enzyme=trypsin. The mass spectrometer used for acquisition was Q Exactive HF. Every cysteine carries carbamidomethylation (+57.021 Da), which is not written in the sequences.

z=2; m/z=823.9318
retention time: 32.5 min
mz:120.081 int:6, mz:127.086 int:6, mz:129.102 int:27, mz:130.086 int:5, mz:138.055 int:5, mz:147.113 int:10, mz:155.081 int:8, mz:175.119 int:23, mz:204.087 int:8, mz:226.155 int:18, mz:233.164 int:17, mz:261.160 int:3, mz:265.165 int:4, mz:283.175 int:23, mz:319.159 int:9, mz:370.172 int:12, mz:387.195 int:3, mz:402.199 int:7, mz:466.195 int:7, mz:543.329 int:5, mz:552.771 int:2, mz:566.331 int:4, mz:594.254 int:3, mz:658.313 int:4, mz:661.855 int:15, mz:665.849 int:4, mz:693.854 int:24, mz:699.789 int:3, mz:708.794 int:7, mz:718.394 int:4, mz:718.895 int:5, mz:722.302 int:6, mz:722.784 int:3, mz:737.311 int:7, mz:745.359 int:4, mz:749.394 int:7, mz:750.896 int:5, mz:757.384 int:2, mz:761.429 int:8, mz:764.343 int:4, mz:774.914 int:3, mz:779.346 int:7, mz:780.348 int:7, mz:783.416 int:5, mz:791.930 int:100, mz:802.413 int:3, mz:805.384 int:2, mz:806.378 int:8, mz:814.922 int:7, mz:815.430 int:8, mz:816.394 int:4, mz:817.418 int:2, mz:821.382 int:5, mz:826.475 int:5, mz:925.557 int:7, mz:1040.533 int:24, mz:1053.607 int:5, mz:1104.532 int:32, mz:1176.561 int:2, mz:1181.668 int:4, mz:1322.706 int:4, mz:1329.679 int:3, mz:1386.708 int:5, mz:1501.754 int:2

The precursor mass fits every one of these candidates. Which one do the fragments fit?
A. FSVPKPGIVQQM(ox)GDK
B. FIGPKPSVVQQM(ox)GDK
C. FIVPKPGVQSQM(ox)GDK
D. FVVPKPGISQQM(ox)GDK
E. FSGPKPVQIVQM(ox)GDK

Answer: B, FIGPKPSVVQQM(ox)GDK. Per candidate, the matched b and y ions number 10 for A, 17 for B, 9 for C, 8 for D and 6 for E.

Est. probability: 0.99
Ions assigned: 791.93: parent-CH4SO++, 1104.53: y10, 129.10: y1-H2O, 1040.53: y10-CH4SO, 693.85: y13++, 283.18: int(GPK), 233.16: a2, 661.86: y13-CH4SO++, 147.11: y1, 319.16: y3, 815.43: parent-H2O++ 13C, 402.20: y4-CH4SO, 925.56: b9, 814.92: parent-H2O++, 466.20: y4, 120.08: imm. F, 722.30: y6, 1386.71: y13, 1053.61: b10, 821.38: y7, 130.09: y1-NH3, 826.48: b8, 543.33: b5, 1322.71: y13-CH4SO, 658.31: y6-CH4SO, 1181.67: b11, 261.16: b2, 1329.68: y12, 594.25: y5, 552.77: y10++, 757.38: y7-CH4SO